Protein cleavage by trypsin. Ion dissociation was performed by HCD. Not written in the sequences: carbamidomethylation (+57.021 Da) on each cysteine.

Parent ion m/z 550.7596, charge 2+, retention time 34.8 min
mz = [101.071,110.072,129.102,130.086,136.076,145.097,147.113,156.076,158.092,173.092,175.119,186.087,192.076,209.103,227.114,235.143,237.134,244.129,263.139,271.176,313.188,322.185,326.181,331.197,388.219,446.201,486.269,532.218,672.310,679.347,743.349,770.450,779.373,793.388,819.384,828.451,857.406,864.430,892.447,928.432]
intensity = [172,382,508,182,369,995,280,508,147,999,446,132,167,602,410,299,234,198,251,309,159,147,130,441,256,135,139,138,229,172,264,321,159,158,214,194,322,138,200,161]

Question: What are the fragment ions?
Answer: 101.071 imm Q; 110.072 imm H; 145.097 a2; 156.076 y1; 158.092 internal AN-28; 173.092 b2; 186.087 internal AN; 209.103 y2-18; 227.114 y2; 244.129 b3; 263.139 y5(2+); 326.181 y3; 672.310 y6; 679.347 y7-64; 743.349 y7; 793.388 y8-64; 864.430 y9-64; 928.432 y9

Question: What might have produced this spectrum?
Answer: TAANAM(ox)QAVAH
Assignment confidence: very high

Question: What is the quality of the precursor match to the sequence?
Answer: Against the calculated m/z of 550.7613, the error is -3.1 ppm.

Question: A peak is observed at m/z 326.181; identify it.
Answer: m/z 326.181: y3, the last 3 residues (VAH), charge 1+.